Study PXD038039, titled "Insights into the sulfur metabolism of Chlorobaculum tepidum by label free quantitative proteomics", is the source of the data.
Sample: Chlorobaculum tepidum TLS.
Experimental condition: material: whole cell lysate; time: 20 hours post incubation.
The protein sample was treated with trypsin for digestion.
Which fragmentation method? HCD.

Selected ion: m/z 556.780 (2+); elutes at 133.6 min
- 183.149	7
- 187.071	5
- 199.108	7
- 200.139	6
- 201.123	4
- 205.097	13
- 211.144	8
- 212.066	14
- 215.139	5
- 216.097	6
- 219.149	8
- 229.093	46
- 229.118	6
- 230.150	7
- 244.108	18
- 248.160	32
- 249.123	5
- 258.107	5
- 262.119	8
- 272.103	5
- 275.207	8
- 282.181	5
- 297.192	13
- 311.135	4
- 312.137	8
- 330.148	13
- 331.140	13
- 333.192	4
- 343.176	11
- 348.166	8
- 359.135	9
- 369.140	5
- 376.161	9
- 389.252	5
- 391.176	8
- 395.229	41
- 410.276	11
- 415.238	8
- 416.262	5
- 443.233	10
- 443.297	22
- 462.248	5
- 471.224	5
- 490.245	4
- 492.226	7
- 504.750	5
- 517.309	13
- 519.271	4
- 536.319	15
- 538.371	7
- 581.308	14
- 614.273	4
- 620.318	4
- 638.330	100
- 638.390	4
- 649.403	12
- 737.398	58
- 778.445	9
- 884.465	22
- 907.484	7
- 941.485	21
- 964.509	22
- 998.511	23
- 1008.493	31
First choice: NGGFVGWFTK [very high, 99%]
Mods: none | Calculated monoisotopic mass: 1111.5451 Da | Explained intensity: 56% | Bonds covered: 8 of 9 | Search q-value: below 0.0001 | From protein: Peptidyl-prolyl cis-trans isomerase, PpiC-type (CT0203, Q8KFW7) | Organism: Chlorobaculum tepidum | Observed mass: 1111.545 Da | Residues whose order the peaks leave open: T9-K10
Ions assigned: 638.330 y5; 737.398 y6; 229.093 b3; 395.229 y3; 248.160 y2; 998.511 y9; 884.465 y7; 941.485 y8; 244.108 int GW; 581.308 y4; 212.066 b3-NH3; 343.176 int VGW; 376.161 b4; 359.135 b4-NH3; 348.166 a4; 262.119 int GGF; 391.176 int GWF; 230.150 y2-H2O; 492.226 int GWFT; 249.123 int FT; 490.245 int FVGW; 620.318 y5-H2O
Likely co-fragmented peptide: FGEELFTIR, charge 2, m/z 556.29; its peaks: 205.097 b2; 389.252 y3; 536.319 y4; 649.403 y5; 778.445 y6; 907.484 y7; 964.509 y8